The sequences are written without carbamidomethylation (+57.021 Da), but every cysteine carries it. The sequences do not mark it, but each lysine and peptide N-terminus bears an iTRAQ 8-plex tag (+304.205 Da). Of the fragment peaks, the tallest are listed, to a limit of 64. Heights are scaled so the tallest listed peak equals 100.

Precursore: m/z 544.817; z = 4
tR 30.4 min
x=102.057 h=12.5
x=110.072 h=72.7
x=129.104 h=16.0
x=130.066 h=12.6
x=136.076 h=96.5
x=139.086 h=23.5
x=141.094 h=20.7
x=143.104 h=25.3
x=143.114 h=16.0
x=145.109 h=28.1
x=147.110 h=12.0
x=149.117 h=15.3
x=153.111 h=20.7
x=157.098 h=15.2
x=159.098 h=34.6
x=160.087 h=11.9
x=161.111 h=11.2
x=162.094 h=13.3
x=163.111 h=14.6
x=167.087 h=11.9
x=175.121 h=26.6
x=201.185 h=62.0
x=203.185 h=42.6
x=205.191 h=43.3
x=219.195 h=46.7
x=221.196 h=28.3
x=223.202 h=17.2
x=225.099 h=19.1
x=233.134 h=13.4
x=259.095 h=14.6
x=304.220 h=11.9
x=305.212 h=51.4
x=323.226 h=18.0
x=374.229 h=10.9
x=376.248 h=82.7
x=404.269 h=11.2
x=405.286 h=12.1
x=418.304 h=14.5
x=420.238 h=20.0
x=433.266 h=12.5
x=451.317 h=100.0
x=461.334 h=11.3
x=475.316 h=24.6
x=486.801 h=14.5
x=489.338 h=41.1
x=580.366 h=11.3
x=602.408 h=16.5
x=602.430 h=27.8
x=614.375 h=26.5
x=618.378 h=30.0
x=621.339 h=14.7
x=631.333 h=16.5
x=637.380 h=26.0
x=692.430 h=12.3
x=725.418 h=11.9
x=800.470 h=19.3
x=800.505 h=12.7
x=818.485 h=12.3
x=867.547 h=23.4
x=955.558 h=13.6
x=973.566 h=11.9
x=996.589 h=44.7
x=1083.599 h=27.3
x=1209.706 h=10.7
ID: ALLHQELPSFVGEK
Match probability: 0.99
Alternative assignments: none
Mods: only the fixed ones; Elemental formula: C86[13C]14H162N24[15N]2O27; Theoretical neutral mass: 2175.2513 Da; Backbone bonds with an ion: 8 of 13; Taxon: Felis catus; Observed mass: 2175.239 Da; Order not fixed by the main ion series: H4-Q5, L7-V11
Peak assignments: [(451.317, "y1"), (580.366, "y2"), (637.380, "y3"), (376.248, "b1"), (489.338, "b2"), (602.408, "b3"), (867.547, "b5"), (996.589, "b6"), (433.266, "y5-H2O++"), (461.334, "a2"), (110.072, "imm H"), (305.212, "cleaved tag")]

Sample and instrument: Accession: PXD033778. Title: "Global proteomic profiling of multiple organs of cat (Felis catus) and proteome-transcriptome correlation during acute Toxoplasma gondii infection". The material is from Felis catus. Recorded for this sample: time: 7 days post-infection. Proteolysis was carried out with trypsin. For these measurements the instrument was TripleTOF 5600.